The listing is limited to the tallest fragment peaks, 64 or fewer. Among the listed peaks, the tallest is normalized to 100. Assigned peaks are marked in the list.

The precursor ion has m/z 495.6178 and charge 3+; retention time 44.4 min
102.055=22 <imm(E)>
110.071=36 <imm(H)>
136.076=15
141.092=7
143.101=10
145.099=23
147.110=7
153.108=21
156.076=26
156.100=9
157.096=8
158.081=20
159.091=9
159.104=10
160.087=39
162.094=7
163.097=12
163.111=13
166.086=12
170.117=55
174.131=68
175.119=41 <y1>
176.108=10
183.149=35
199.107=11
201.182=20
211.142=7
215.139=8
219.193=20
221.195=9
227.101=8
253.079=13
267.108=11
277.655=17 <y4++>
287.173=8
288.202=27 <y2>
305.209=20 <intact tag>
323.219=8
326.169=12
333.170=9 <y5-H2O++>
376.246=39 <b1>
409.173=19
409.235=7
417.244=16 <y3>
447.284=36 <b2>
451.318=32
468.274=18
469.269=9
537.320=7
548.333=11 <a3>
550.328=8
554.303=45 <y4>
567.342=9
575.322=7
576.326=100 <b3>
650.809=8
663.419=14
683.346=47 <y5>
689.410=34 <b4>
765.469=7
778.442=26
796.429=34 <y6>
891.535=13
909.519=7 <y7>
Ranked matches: {"(itraq8)-AAEIIEHELR": "99%"}
Molecular formula: C58[13C]7H109N18[15N]O20
Theoretical neutral mass: 1483.8301 Da
Precursor error: +1.0 ppm
Share of listed intensity explained: 42%
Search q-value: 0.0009
Source protein: CHK kinase-like domain-containing protein (C7M84_010603, A0A423T3P9)
Observed mass: 1483.832 Da

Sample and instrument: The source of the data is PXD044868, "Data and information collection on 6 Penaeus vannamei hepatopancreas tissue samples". Derived from Penaeus vannamei. Recorded for this sample: material: hepatopancreas; treatment: white spot syndrome virus infection; time: 12 h post infection. Proteins were subjected to digestion with trypsin. The mass spectrometer used for acquisition was Q Exactive HF.